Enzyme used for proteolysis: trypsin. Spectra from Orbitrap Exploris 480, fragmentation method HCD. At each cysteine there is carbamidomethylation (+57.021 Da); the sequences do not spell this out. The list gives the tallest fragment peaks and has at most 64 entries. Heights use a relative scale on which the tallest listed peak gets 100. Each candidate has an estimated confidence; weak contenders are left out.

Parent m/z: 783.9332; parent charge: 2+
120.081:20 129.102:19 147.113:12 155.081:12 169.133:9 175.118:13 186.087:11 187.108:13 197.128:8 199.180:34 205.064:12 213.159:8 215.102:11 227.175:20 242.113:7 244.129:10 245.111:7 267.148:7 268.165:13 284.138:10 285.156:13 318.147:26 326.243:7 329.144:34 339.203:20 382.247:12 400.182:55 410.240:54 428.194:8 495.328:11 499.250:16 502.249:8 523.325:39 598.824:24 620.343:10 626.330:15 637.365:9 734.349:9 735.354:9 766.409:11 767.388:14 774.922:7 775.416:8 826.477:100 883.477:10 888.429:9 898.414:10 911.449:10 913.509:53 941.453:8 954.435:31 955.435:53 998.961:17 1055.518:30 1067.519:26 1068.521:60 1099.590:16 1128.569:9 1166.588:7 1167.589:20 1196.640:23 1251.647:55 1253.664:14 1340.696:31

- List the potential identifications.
  LLSGPWSPQIELAR, almost certain, 99%

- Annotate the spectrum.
  m/z 175.118: y1
m/z 199.180: a2
m/z 227.175: b2
m/z 242.113: internal SGP
m/z 339.203: internal PQI
m/z 428.194: internal SGPW
m/z 598.824: y10^2
m/z 774.922: precursor-H2O^2
m/z 775.416: precursor-NH3^2
m/z 826.477: y7
m/z 913.509: y8
m/z 1099.590: y9
m/z 1196.640: y10
m/z 1253.664: y11
m/z 1340.696: y12
Apparently also in the isolation window: DVNAVLGYMEQQAK, charge 2, m/z 783.38; its peaks: y1 147.113, b2 215.102, b3 329.144, b4 400.182, b5 499.250, y6 734.349, y8 954.435, y9 1067.519, y10 1166.588